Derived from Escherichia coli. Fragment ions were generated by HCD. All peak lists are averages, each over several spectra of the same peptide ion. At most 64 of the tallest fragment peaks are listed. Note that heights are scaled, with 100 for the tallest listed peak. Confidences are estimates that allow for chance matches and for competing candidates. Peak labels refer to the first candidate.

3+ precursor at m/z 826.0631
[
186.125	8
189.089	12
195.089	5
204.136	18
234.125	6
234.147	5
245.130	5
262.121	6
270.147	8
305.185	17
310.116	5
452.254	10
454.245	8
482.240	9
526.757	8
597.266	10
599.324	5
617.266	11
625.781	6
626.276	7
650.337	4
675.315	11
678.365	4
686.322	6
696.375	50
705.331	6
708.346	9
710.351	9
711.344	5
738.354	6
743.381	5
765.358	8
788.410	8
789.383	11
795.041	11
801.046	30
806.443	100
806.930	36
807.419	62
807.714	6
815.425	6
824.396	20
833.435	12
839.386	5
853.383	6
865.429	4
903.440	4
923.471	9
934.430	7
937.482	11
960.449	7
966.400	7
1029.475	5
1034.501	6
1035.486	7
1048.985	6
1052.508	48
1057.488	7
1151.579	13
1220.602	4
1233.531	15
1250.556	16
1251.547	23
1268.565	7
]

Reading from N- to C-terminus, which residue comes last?
It is lysine (K).

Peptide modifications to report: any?
Yes. Reportable: methylation on C12 and carbamidomethylation on C15.

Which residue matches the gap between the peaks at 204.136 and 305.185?
The match is threonine (T): gap 101.049, residue mass 101.048.

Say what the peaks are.
204.136 [y2], 305.185 [y3], 452.254 [y4], 599.324 [y5], 696.375 [y6], 833.435 [y7], 189.089 [b2], 482.240 [b5], 597.266 [b6], 710.351 [b7], 824.396 [b8], 937.482 [b9], 1052.508 [b10], 526.757 [b10++], 1151.579 [b11], 186.125 [y2-H2O], 678.365 [y6-H2O], 815.425 [y7-H2O], 270.147 [b3-H2O], 1034.501 [b10-H2O], 1035.486 [b10-NH3], 454.245 [a5], 195.089 [internal GH], 245.130 [internal PF], 310.116 [internal GHD], 711.344 [b7 13C]

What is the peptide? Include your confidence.
* STVGHDLNLDVC(me)SKC(cam)HPFFTGK | near certain, 99%

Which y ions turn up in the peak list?
y2, y3, y4, y5, y6 and y7.

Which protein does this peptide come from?
Large ribosomal subunit protein bL31 (rpmE, P0A7M9), residues 26 to 47.

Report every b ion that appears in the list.
b2, b5, b6, b7, b8, b9, b10 and b11.

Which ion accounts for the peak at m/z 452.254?
The signal at m/z 452.254 is annotated y4: the last 4 residues (FTGK), charge 1+.